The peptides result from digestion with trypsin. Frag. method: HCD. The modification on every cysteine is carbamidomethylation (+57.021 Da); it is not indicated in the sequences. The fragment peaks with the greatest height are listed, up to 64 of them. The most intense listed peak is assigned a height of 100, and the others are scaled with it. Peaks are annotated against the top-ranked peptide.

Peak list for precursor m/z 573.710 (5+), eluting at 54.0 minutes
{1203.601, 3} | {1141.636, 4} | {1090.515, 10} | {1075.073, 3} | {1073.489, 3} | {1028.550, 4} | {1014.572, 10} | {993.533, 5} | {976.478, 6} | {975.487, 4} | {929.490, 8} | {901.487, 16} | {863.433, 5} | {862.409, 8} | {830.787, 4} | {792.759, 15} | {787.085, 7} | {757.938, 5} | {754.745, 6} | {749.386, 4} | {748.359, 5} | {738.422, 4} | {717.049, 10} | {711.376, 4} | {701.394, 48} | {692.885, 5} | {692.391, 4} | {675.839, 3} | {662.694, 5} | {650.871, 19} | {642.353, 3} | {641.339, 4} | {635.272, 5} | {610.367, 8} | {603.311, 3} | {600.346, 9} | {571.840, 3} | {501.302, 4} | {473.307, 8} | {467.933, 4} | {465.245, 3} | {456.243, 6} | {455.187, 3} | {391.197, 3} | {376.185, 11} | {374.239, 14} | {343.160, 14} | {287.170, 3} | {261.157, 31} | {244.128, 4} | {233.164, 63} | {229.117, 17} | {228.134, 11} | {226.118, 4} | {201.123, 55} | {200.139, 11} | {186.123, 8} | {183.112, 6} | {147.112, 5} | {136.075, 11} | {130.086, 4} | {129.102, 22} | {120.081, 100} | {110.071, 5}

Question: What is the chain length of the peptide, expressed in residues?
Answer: It contains 24 residues.

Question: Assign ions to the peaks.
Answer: 147.112 y1, 374.239 y3, 473.307 y4, 610.367 y5, 738.422 y6, 901.487 y7, 1014.572 y8, 571.840 y9^2, 600.346 y10^2, 650.871 y11^2, 701.394 y12^2, 467.933 y12^3, 757.938 y13^2, 929.490 y16^2, 993.533 y17^2, 662.694 y17^3, 1075.073 y18^2, 717.049 y18^3, 754.745 y19^3, 792.759 y20^3, 261.157 b2, 376.185 b3, 603.311 b5, 675.839 b11^2, 129.102 y1-18, 130.086 y1-17, 244.128 y2-17, 642.353 y11-17^2, 692.391 y12-18^2, 692.885 y12-17^2, 233.164 a2, 186.123 int. GK, 200.139 int. IN-28, 201.123 int. LD-28, 228.134 int. IN, 229.117 int. LD, 287.170 int. TGK, 343.160 int. DIN, 391.197 int. NLY, 456.243 int. LDIN, 110.071 immonium H, 120.081 immonium F, 136.075 immonium Y

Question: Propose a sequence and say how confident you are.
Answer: FLDINLYKDNNITTGKIYQHVINK, probability 99%